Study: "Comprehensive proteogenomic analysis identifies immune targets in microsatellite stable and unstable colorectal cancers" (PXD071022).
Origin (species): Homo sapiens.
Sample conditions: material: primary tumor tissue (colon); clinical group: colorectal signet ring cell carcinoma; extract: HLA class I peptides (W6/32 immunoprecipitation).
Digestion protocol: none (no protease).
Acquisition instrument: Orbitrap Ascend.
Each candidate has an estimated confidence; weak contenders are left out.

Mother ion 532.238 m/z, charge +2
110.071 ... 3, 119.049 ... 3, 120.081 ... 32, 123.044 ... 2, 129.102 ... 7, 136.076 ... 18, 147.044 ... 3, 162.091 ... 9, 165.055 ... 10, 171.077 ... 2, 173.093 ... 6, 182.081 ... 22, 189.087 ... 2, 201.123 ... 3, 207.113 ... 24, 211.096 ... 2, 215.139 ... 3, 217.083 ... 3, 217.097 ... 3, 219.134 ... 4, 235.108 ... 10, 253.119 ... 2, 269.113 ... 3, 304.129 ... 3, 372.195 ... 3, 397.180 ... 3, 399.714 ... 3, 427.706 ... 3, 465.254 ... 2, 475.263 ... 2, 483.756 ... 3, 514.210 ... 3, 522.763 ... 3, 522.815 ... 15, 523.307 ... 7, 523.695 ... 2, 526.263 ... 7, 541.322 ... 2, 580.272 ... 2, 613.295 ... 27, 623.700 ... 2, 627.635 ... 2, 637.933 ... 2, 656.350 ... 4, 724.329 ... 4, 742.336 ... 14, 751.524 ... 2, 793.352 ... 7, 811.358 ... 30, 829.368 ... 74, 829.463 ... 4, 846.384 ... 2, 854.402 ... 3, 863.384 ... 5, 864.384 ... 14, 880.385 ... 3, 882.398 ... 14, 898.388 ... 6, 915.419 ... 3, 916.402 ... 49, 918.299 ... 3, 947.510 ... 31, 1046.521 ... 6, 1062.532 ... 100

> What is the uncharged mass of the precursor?
The neutral mass is 1062.461 Da, from (m/z − 1.00728) × 2.

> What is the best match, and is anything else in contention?
FSSESTRSY, secure, 99%

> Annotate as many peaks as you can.
829.368: y7
916.402: y8
120.081: immonium F
811.358: y7-H2O
613.295: y5
207.113: a2
182.081: y1
136.076: immonium Y
882.398: b8
864.384: b8-H2O
742.336: y6
235.108: b2
526.263: y4
898.388: y8-H2O
724.329: y6-H2O
854.402: a8
304.129: b3-H2O
217.097: b2-H2O
217.083: SE internal
269.113: y2
189.087: ST internal
171.077: ST-H2O internal

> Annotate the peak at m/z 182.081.
That's y1 at m/z 182.081, in other words the last residue (Y), charge 1+.

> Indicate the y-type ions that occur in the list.
y1, y2, y4, y5, y6, y7 and y8.

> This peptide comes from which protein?
Arf-GAP with SH3 domain, ANK repeat and PH domain-containing protein 3 (ASAP3, Q8TDY4), residues 848 to 856.

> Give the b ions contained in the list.
b2 and b8.